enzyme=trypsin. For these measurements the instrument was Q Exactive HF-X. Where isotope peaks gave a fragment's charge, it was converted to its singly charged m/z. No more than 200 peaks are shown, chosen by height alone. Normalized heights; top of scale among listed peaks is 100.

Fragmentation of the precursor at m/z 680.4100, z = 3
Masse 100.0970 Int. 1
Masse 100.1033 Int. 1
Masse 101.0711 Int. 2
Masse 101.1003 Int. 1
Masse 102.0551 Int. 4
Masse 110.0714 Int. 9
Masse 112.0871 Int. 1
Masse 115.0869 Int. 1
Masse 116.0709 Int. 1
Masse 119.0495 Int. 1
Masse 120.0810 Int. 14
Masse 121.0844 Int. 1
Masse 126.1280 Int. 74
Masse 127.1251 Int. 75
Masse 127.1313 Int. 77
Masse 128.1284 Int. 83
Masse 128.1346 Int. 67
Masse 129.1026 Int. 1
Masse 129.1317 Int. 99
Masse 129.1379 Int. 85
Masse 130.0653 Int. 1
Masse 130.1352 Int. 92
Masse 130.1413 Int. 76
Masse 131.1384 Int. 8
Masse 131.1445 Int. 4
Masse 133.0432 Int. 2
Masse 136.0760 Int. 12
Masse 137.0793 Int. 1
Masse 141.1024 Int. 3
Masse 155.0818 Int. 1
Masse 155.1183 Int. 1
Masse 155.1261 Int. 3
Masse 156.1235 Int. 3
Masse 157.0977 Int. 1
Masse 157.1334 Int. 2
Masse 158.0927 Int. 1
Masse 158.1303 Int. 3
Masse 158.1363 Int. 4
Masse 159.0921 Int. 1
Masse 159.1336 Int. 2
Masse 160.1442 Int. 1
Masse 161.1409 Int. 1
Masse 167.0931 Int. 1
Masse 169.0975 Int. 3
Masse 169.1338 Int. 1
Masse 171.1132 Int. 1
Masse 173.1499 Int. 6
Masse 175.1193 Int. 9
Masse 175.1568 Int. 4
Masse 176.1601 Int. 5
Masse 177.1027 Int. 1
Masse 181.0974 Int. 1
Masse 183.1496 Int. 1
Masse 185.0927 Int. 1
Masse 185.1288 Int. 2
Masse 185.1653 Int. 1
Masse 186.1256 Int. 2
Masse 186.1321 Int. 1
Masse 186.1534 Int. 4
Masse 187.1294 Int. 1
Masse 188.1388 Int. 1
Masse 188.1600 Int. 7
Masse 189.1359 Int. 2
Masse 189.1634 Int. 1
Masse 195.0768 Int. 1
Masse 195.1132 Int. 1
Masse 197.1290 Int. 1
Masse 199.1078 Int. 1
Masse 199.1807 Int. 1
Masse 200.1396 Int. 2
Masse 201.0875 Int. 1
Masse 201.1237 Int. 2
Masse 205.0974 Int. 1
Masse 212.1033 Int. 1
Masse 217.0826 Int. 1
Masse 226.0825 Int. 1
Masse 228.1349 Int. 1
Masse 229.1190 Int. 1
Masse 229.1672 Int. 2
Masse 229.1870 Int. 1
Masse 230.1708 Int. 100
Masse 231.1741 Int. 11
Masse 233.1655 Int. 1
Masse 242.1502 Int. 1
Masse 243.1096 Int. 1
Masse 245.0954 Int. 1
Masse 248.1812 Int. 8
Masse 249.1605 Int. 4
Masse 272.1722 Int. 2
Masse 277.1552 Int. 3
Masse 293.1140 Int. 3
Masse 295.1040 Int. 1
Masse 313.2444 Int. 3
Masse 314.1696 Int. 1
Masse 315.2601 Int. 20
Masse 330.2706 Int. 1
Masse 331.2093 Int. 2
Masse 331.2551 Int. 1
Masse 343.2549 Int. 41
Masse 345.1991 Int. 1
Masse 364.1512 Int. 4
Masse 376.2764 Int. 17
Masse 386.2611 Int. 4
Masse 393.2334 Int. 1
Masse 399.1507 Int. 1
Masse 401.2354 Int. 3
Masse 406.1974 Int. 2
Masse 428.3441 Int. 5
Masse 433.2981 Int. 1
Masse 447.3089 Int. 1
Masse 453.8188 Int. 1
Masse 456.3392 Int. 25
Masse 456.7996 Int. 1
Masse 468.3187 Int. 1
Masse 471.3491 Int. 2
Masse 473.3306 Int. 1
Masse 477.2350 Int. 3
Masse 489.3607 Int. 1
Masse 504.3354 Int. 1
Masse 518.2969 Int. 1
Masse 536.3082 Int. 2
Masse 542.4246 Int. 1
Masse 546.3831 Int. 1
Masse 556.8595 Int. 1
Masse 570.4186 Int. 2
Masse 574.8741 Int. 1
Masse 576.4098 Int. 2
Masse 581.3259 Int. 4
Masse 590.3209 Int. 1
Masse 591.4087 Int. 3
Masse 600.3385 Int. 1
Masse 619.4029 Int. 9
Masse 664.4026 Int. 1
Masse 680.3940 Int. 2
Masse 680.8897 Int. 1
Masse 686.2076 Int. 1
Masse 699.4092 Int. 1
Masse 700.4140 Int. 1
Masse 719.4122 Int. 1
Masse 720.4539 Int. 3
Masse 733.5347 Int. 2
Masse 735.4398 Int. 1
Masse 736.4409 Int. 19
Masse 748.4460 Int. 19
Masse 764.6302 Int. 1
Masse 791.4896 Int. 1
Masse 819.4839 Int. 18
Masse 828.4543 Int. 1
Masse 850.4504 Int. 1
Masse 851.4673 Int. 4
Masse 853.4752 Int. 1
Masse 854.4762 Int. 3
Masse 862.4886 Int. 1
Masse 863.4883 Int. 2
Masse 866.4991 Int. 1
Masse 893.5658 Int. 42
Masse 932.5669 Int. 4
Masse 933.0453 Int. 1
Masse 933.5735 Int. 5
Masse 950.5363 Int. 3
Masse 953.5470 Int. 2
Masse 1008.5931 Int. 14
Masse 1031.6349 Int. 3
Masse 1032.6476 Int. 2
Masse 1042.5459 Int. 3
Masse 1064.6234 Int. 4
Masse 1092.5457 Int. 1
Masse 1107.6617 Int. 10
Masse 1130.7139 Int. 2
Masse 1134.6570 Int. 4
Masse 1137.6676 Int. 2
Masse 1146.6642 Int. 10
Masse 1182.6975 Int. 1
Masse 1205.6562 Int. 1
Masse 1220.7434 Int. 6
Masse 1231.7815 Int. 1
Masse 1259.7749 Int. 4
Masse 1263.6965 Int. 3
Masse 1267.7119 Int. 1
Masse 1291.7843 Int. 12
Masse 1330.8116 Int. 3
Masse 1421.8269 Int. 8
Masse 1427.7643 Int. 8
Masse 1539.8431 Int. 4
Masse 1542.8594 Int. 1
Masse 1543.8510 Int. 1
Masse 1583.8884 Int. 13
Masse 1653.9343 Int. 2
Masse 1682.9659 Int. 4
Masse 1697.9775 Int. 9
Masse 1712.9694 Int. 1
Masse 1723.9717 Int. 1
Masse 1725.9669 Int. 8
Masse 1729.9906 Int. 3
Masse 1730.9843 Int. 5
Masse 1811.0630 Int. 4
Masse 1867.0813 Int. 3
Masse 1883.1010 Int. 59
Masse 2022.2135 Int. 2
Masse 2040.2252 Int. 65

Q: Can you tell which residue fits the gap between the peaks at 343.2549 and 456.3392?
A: Taking the difference yields 113.0843, in agreement with leucine or isoleucine (L/I), residue mass 113.0841.

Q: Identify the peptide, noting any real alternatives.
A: {"[+229.1629]-LLYEALVDC[+57.0215]K[+229.1629]K[+229.1629]": "almost certain"}

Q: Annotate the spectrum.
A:
- 102.0551: immonium E
- 126.1280: tag reporter
- 127.1251: tag reporter
- 127.1313: tag reporter
- 128.1284: tag reporter
- 128.1346: tag reporter
- 129.1317: tag reporter
- 129.1379: tag reporter
- 130.1352: tag reporter
- 130.1413: tag reporter
- 131.1384: tag reporter
- 131.1445: tag reporter
- 133.0432: immonium C(cam)
- 136.0760: immonium Y
- 137.0793: immonium Y isotope
- 230.1708: whole tag
- 231.1741: whole tag isotope
- 314.1696: EAL internal
- 315.2601: a1
- 343.2549: b1
- 364.1512: YEA internal
- 376.2764: y1
- 406.1974: LYE internal
- 428.3441: a2
- 456.3392: b2
- 477.2350: LYEA internal
- 591.4087: a3
- 619.4029: b3
- 720.4539: a4
- 733.5347: y2
- 748.4460: b4
- 791.4896: a5
- 819.4839: b5
- 893.5658: y3
- 932.5669: b6
- 933.5735: b6 isotope
- 1008.5931: y4
- 1031.6349: b7
- 1107.6617: y5
- 1146.6642: b8
- 1220.7434: y6
- 1291.7843: y7
- 1583.8884: y9

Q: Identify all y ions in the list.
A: y1, y2, y3, y4, y5, y6, y7 and y9.

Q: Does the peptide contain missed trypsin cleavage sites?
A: 1 left uncut: after K10.

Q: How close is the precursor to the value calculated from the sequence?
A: Expected m/z 680.4108; deviation -1.2 ppm.

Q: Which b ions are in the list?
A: b1, b2, b3, b4, b5, b6, b7 and b8.